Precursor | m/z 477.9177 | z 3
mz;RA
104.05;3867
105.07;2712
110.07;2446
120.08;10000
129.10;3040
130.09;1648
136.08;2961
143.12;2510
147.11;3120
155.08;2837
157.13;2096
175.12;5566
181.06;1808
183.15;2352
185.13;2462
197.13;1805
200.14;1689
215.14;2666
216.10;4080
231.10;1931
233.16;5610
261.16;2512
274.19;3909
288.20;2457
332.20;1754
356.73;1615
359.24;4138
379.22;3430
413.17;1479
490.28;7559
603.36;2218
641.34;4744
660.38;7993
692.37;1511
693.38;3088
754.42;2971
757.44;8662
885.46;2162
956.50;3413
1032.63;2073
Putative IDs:
1. IAETEMPGLMALR: 50%
2. IAETEMPGLMAIR: 50%
Leucine and isoleucine cannot be told apart here.
Measured neutral mass: 1430.731 Da
Interpreted peaks for the leading candidate:
mz,ion
175.12,y_1
288.20,y_2
359.24,y_3
490.28,y_4
603.36,y_5
660.38,y_6
757.44,y_7
379.22,y_7^2
185.13,b_2
157.13,a_2
104.05,M immonium

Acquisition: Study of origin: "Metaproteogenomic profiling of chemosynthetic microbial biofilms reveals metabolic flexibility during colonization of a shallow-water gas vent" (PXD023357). Conditions of this sample: organism: microbial mat metagenome (Epsilon- and Gammaproteobacteria); material: filamentous microbial biofilm; setting: shallow-water marine gas vent, about 3 m depth; extract: total protein, Laemmli buffer and urea, in-gel trypsin digest; method: label-free nanoLC-MS/MS, C18, Q Exactive HF, data-dependent acquisition. Digestion enzyme: trypsin.